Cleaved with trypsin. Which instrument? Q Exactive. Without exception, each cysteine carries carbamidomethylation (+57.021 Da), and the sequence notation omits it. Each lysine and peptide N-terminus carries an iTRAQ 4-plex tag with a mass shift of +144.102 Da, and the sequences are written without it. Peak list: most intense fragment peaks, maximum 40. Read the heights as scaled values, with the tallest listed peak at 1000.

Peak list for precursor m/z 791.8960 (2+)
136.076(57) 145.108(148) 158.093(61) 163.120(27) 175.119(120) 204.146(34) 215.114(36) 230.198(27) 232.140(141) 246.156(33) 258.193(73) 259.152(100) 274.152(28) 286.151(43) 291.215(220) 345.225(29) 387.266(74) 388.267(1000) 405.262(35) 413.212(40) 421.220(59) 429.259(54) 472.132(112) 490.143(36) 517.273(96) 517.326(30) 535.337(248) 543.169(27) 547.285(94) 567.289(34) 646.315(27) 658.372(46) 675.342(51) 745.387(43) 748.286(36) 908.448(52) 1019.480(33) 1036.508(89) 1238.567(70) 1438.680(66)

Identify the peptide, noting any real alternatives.
SISDQYVESPTGR (prob. 0.99)

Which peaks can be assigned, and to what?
{"Imm-Y": 136.076, "whole tag": 145.108, "y1-NH3": 158.093, "y1": 175.119, "a1": 204.146, "y2-NH3": 215.114, "b1": 232.140, "b2": 345.225, "y4-NH3": 413.212, "y5": 517.273, "b4": 547.285, "y6": 646.315, "b5": 675.342, "y7": 745.387, "y8": 908.448, "y9-NH3": 1019.480, "y9": 1036.508, "y11": 1238.567}